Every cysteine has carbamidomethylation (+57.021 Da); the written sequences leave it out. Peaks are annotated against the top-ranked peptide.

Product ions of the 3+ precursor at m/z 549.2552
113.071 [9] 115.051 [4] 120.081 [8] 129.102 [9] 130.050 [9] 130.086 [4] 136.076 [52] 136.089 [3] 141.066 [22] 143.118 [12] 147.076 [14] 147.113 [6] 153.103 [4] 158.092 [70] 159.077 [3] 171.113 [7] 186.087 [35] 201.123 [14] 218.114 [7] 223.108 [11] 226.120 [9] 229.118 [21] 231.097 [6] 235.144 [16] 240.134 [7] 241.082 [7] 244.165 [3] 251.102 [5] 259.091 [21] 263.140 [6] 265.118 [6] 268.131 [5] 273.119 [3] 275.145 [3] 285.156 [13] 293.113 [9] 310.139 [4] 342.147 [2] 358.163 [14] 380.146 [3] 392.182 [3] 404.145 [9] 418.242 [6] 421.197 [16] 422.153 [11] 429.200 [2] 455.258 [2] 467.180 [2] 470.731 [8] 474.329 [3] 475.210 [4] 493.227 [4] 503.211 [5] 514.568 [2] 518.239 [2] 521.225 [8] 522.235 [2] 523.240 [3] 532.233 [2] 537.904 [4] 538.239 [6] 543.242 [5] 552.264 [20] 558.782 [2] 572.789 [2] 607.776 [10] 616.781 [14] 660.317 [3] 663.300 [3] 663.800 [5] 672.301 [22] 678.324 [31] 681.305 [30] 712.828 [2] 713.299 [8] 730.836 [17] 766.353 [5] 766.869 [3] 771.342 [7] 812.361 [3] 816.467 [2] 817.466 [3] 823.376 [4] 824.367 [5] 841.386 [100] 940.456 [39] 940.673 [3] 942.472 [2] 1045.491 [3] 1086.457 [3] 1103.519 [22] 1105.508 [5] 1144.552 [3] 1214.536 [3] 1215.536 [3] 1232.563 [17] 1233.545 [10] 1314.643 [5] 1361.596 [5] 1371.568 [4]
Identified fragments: 129.10: y1-H2O, 130.09: y1-NH3, 136.08: immonium Y, 143.12: int(AV-CO), 147.11: y1, 158.09: a2, 171.11: int(AV), 186.09: b2, 201.12: int(VE-CO), 229.12: int(VE), 231.10: int(EE-CO), 235.14: int(YV-CO), 241.08: int(EE-H2O), 259.09: int(EE), 263.14: int(YV), 265.12: int(EY-CO), 268.13: b3-NH3, 275.15: y4²⁺, 285.16: b3, 293.11: int(EY), 358.16: int(VEE), 392.18: int(EYV), 404.15: int(EEY-H2O), 418.24: y3, 421.20: y6²⁺, 422.15: int(EEY), 429.20: int(AVEE), 470.73: y7²⁺, 521.23: int(VEEY), 543.24: b5, 552.26: y8²⁺, 607.78: y9-H2O²⁺, 616.78: y9²⁺, 660.32: y5-H2O, 672.30: y10-H2O²⁺, 678.32: y5, 681.31: y10²⁺, 730.84: y11²⁺, 766.35: y12²⁺, 823.38: y6-H2O, 824.37: y6-NH3, 841.39: y6, 940.46: y7, 1103.52: y8, 1215.54: y9-NH3, 1232.56: y9, 1361.60: y10
Likeliest peptide: NAVEEYVYEMRDK
Match probability: 0.99
Close rivals: -
PTMs: none
Mass error: -1.0 ppm
Backbone bonds with an ion: 11 of 12

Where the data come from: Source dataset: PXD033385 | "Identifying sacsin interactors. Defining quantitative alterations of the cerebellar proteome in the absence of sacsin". The study covers Homo sapiens and Mus musculus. Sample details: strain: C57BL/6; material: cerebellum; genotype: Sacs knockout; extract: whole tissue lysate (8 M urea); method: Orbitrap Exploris 480. Protein cleavage by trypsin. How were the ions fragmented? By HCD.